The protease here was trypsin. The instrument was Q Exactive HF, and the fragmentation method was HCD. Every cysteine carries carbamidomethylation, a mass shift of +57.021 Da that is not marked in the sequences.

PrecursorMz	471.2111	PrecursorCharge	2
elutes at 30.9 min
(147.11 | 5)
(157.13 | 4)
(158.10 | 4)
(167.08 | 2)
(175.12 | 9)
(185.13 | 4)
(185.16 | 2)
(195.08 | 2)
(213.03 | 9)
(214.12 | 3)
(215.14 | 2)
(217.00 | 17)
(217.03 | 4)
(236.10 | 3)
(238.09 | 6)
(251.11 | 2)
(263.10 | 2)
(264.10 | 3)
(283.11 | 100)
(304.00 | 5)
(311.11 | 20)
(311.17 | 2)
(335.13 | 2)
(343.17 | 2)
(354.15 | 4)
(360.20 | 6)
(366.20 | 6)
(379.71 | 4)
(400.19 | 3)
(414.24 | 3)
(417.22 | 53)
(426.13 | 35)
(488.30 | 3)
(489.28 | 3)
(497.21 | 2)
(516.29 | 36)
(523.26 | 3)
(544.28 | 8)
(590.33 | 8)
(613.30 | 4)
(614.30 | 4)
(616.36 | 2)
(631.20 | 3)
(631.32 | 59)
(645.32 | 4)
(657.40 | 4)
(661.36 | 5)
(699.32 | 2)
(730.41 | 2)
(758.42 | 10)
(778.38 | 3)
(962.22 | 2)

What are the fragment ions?
175.12 (y1 +R); 360.20 (y3 +GQ); 417.22 (y4 +G); 516.29 (y5 +V); 631.32 (y6 +D); 311.11 (b2 +M(ox)Y); 426.13 (b3 +D); 343.17 (y3-NH3); 400.19 (y4-NH3); 613.30 (y6-H2O); 283.11 (a2); 214.12 (int. VGG)

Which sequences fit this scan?
M(ox)YDVGGQR, near certain, 99%

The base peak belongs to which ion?
The signal at m/z 283.11 corresponds to a2, namely the first 2 residues (MY), charge 1+, minus CO.